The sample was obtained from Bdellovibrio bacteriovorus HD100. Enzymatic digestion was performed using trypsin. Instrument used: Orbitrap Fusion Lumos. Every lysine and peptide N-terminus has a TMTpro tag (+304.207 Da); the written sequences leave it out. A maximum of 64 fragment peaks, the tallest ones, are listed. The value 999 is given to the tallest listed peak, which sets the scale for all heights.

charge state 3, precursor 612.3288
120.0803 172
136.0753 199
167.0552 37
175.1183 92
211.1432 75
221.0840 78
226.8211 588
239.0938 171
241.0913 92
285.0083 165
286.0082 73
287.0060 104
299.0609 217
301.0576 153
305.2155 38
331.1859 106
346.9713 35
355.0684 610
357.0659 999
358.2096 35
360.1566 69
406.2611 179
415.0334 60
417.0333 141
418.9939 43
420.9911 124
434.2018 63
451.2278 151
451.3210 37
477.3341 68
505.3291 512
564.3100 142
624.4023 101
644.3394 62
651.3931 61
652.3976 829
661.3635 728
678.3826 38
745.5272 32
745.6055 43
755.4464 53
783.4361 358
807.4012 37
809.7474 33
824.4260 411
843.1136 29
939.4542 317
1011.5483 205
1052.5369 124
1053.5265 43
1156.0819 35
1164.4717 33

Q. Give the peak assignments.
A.
| m/z | ion |
|---|---|
| 175.1183 | y1+ |
| 451.2278 | y3+ |
| 564.3100 | y4+ |
| 661.3635 | y5+ |
| 331.1859 | y5++ |
| 824.4260 | y6+ |
| 939.4542 | y7+ |
| 1052.5369 | y8+ |
| 406.2611 | b1+ |
| 505.3291 | b2+ |
| 652.3976 | b3+ |
| 783.4361 | b4+ |
| 1011.5483 | b6+ |
| 434.2018 | y3-NH3+ |
| 644.3394 | y5-NH3+ |
| 807.4012 | y6-NH3+ |
| 477.3341 | a2+ |
| 624.4023 | a3+ |
| 755.4464 | a4+ |
| 211.1432 | int(PL) |
| 358.2096 | int(PLF) |
| 360.1566 | int(MLD) |
| 120.0803 | F immonium |
| 136.0753 | Y immonium |
| 305.2155 | tag ion |

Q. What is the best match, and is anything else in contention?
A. TVFMLDYPLFER
Estimated probability: 0.99

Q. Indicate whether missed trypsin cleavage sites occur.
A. It has none.